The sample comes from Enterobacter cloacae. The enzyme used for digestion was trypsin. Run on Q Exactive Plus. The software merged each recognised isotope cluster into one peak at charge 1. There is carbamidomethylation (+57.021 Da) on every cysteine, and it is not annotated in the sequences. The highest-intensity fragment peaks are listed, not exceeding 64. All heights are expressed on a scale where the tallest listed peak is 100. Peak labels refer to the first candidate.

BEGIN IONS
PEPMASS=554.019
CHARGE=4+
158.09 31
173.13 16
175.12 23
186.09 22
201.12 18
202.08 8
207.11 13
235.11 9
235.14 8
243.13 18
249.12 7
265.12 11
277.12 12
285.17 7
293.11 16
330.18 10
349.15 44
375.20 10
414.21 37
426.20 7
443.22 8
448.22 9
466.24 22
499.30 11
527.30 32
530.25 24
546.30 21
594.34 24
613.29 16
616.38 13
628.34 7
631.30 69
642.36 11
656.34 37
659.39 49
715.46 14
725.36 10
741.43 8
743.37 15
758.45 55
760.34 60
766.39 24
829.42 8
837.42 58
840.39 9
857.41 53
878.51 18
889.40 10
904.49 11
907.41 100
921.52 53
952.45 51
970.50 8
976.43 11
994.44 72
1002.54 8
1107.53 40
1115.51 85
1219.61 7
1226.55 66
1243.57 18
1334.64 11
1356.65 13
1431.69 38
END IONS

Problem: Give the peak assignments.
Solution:
y1-NH3: 158.09
y1: 175.12
SN internal: 202.08
AY-CO internal: 207.11
AY internal: 235.11
EI internal: 243.13
b2: 285.17
b3: 414.21
y4: 466.24
a4: 499.30
b4: 527.30
y5: 594.34
y11-H2O²⁺: 613.29
a5: 628.34
b5: 656.34
b6-H2O: 725.36
b6: 743.37
y7: 766.39
a7: 829.42
y8: 837.42
b7-NH3: 840.39
b7: 857.41
y9: 952.45
b8: 970.50
y10: 1115.51
y11-NH3: 1226.55
y11: 1243.57
y12: 1356.65

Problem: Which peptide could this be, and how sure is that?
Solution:
1. RQEIESNLQYDAGDKGAYR, probability 0.99

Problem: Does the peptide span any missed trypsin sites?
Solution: 2, on the C-terminal side of R1 and K15.